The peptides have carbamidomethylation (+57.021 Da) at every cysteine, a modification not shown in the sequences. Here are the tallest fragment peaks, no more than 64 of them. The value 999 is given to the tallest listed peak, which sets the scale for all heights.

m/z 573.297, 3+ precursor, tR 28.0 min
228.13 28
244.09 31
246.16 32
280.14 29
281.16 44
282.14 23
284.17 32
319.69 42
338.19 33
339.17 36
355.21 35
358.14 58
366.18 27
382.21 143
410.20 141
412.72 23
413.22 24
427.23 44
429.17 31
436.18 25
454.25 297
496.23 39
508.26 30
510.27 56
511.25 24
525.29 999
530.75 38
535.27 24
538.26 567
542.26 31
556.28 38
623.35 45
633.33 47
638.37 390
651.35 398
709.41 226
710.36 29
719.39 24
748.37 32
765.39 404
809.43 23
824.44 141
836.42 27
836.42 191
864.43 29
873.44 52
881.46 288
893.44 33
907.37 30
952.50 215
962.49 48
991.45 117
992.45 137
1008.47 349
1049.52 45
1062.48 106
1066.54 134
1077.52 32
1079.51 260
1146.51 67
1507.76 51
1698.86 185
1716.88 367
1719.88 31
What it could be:
#1 [-17.0265]-QVAEQLNAGDALAAHAR (0.90)
Calculated monoisotopic mass: 1716.8543 Da | Explained intensity: 47% | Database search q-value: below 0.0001 | Protein's organism: Caulobacter vibrioides | Measured neutral mass: 1716.869 Da | Residues whose order the peaks leave open: Q1-V2, A3-L6, A14-H15, A16-R17
What each peak is:
mz,ion
525.29,y5
638.37,y6
454.25,y4
881.46,y9
709.41,y7
952.50,y10
824.44,y8
992.45,b10-H2O iso1
1066.54,y11
991.45,b10-H2O
1062.48,b11-H2O
358.14,int(NAGD)
1507.76,y15
1049.52,y11-NH3
319.69,y6²⁺
355.21,y7²⁺
246.16,y2
748.37,b7-H2O
244.09,int(AGD)
508.26,y5-NH3
280.14,int(AAH)
710.36,y14-NH3²⁺
864.43,y9-NH3
228.13,int(LN)
366.18,y3-NH3
413.22,y8²⁺ iso1
412.72,y8²⁺

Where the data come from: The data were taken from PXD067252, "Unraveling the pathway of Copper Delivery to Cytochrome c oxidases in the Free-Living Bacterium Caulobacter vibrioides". Taxon: Caulobacter vibrioides NA1000. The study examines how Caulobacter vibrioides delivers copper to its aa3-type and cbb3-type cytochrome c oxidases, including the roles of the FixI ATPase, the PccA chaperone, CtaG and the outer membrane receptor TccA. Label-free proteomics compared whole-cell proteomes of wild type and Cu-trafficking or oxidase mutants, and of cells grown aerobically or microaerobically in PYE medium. Sample details: strain: NA1000; material: whole cells. Protease for the digest: trypsin. The instrument in this experiment was timsTOF Pro.